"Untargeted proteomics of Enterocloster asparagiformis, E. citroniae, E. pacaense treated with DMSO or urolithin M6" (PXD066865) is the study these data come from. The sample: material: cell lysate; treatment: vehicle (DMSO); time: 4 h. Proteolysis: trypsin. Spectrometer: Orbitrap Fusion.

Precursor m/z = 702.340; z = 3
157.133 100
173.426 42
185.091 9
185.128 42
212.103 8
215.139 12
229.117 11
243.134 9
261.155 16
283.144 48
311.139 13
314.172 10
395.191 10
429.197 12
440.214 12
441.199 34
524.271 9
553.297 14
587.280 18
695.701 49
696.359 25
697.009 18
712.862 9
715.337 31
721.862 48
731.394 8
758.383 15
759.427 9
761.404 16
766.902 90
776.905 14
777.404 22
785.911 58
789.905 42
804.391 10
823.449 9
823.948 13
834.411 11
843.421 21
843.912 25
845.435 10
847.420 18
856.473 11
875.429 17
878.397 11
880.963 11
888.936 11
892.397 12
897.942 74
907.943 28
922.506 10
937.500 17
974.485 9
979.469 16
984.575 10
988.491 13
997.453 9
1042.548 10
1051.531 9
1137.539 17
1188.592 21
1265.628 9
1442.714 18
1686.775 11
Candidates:
- FYTDGPHVHEYLQELTR 0.99
Molecular formula: C96H137N25O29 | Matched intensity: 22% | Backbone bonds with an ion: 10 of 16 | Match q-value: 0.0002 | Residues the ladder does not order: H7-V8, L12-R17
Labelled peaks: 283.144: a2+, 311.139: b2+, 712.862: y11++, 759.427: y6+, 761.404: y12++, 789.905: y13++, 847.420: y14++, 888.936: y15-H2O++, 897.942: y15++, 922.506: y7+, 979.469: y16++, 1051.531: y8+, 1188.592: y9+
Probably co-isolated: QTLDIPGIKYENIEEVNK [z=3] - 261.155: y2+, 731.394: y6+, 845.435: y7+, 974.485: y8+, 1137.539: y9+